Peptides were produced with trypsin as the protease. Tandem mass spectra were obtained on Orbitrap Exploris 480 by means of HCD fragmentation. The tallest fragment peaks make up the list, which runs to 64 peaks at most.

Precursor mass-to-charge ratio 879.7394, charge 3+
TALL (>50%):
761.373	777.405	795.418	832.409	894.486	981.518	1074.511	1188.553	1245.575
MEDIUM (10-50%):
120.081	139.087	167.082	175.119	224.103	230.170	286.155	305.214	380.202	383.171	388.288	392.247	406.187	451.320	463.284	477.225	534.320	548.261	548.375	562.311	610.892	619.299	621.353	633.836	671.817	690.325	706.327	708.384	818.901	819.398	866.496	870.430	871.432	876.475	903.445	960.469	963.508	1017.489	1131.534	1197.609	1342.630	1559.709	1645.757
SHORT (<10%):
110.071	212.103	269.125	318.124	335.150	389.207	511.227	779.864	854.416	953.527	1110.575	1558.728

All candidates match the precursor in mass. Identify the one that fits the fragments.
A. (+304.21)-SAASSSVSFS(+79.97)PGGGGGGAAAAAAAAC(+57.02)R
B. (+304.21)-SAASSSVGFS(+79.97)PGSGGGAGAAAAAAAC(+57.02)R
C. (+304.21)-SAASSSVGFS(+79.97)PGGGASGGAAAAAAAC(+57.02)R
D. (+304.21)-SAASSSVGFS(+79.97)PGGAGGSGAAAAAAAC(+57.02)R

A. Per candidate, the matched b and y ions number 25 for A, 20 for B, 16 for C and 16 for D.

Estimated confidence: confident
Assigned peaks: {"b6": 795.418, "b7": 894.486, "y16": 1245.575, "y9": 832.409, "b6-H2O": 777.405, "y8": 761.373, "b8": 981.518, "y15": 1188.553, "y13": 1074.511, "y6": 619.299, "y14": 1131.534, "b7-H2O": 876.475, "b3": 534.320, "b10-H3PO4": 1197.609, "b5": 708.384, "b4": 621.353, "y12": 1017.489, "y17^2+": 671.817, "y11": 960.469, "y5": 548.261, "y10": 903.445, "b2": 463.284, "b8-H2O": 963.508, "y4": 477.225, "imm. F": 120.081, "y3": 406.187, "y17": 1342.630, "a7": 866.496, "b1": 392.247, "y1": 175.119, "cleaved tag": 305.214, "y18-H3PO4^2+": 706.327, "y20-H3PO4": 1645.757, "y19-H3PO4": 1558.728, "y19-H3PO4^2+": 779.864, "y2": 335.150, "internal-PGGG": 269.125, "b9-H2O": 1110.575, "internal-PGG": 212.103, "y2-NH3": 318.124, "a8": 953.527}